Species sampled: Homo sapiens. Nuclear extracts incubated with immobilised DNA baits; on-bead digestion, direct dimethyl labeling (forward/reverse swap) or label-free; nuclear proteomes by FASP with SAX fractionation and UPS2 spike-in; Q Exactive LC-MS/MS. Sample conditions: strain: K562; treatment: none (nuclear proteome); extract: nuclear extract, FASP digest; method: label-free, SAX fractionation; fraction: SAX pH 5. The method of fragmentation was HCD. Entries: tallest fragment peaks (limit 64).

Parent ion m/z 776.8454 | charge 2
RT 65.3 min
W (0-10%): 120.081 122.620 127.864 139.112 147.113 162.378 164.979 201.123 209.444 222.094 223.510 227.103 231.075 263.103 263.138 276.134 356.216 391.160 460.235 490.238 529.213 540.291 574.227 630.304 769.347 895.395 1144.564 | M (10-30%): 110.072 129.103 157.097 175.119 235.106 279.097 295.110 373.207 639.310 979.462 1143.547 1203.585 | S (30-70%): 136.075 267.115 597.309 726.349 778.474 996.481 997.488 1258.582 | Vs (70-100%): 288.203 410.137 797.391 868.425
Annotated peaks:
110.072 → Imm-H
120.081 → Imm-F
136.075 → Imm-Y
175.119 → y1
235.106 → internal-DF-CO
263.103 → internal-DF
267.115 → a2
276.134 → internal-FQ
279.097 → internal-YD
288.203 → y2
295.110 → b2
391.160 → internal-DFQ
410.137 → b3
490.238 → y9-NH3 2+
540.291 → y4
597.309 → y5
726.349 → y6
797.391 → y7
868.425 → y8
979.462 → y9-NH3
996.481 → y9
997.488 → y9 iso1
1143.547 → y10
1258.582 → y11
Top candidate: MYDFQAAEGHDLR (0.99)
Calculated monoisotopic mass: 1551.6776 Da
Matched intensity: 74%
Bonds covered: 10 of 12
Protein's organism: Homo sapiens
Measured neutral mass: 1551.676 Da
Order not shown by the fragments: M1-Y2, H10-D11